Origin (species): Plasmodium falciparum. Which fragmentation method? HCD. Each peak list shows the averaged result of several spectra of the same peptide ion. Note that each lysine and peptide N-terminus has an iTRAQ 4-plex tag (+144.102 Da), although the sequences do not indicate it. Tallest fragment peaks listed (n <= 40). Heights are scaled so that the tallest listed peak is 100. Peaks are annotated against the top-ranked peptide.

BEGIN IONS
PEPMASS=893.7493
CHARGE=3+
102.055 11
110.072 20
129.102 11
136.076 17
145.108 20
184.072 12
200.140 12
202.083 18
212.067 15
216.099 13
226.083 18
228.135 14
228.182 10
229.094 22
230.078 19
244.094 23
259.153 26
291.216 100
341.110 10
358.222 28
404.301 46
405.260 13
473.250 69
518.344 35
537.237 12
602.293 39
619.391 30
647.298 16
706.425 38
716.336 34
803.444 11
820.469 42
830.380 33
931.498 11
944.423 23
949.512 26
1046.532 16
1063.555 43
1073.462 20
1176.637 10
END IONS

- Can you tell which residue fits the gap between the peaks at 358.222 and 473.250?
  Observed difference: 115.028. Matching residue: aspartate (D). Residue mass: 115.027.

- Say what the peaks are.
  - immonium E, 102.06
- intact tag, 145.11
- internal SN-H2O, 184.07
- internal NL-CO, 200.14
- internal SN, 202.08
- internal TN, 216.10
- internal EN-H2O, 226.08
- internal NL, 228.14
- internal NN, 229.09
- internal ND, 230.08
- internal EN, 244.09
- b1, 259.15
- y1, 291.22
- b2, 358.22
- y2, 404.30
- b3, 473.25
- y3, 518.34
- b4, 602.29
- y4, 619.39
- y5, 706.43
- b5, 716.34
- y6-NH3, 803.44
- y6, 820.47
- b6, 830.38
- y7-H2O, 931.50
- b7, 944.42
- y7, 949.51
- y8-NH3, 1046.53
- y8, 1063.56
- b8, 1073.46
- y9, 1176.64

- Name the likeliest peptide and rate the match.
  NVDENNNENDSNLNENSTNLK
Certainty: confident, 99%

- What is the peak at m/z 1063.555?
  m/z 1063.555 is assigned as y8, that is, the last 8 residues (NENSTNLK), charge 1+.

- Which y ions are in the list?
  y1, y2, y3, y4, y5, y6, y7, y8 and y9.

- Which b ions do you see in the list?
  b1, b2, b3, b4, b5, b6, b7 and b8.